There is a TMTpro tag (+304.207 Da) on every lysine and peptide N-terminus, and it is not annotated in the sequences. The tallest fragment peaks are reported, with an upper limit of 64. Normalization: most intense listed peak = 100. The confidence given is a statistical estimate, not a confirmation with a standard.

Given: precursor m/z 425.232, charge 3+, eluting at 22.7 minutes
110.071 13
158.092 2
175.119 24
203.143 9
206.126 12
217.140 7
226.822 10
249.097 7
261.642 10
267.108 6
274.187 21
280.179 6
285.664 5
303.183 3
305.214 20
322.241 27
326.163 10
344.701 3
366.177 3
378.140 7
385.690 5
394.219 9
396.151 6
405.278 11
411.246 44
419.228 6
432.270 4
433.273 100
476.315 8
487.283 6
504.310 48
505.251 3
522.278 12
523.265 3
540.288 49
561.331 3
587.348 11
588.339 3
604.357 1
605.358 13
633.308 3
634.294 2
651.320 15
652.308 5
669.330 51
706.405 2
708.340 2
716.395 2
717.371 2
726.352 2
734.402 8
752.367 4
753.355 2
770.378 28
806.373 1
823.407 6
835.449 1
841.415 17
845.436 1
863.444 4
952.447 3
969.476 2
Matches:
- QATEEHVR (0.99)
Modified residues: only the fixed ones | Formula: C47[13C]7H89N15[15N]2O18 | Precursor neutral mass: 1272.674 Da | Order not shown by the fragments: none
Ion assignments:
110.071  imm. H
158.092  y1-NH3
175.119  y1
206.126  y3++
249.097  EH-H2O internal
261.642  y4-H2O++
267.108  EH internal
274.187  y2
305.214  tag ion
326.163  y5-H2O++
366.177  EHV internal
378.140  EEH-H2O internal
385.690  y6++
394.219  y3-NH3
396.151  EEH internal
405.278  a1
411.246  y3
419.228  parent-H2O+++
433.273  b1
476.315  a2
487.283  b2-NH3
504.310  b2
522.278  y4-H2O
523.265  y4-NH3
540.288  y4
587.348  b3-H2O
605.358  b3
651.320  y5-H2O
652.308  y5-NH3
669.330  y5
706.405  a4
716.395  b4-H2O
717.371  b4-NH3
734.402  b4
752.367  y6-H2O
753.355  y6-NH3
770.378  y6
823.407  y7-H2O
835.449  a5
841.415  y7
845.436  b5-H2O
863.444  b5

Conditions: The protease here was trypsin. The measurements were made on Orbitrap Fusion Lumos.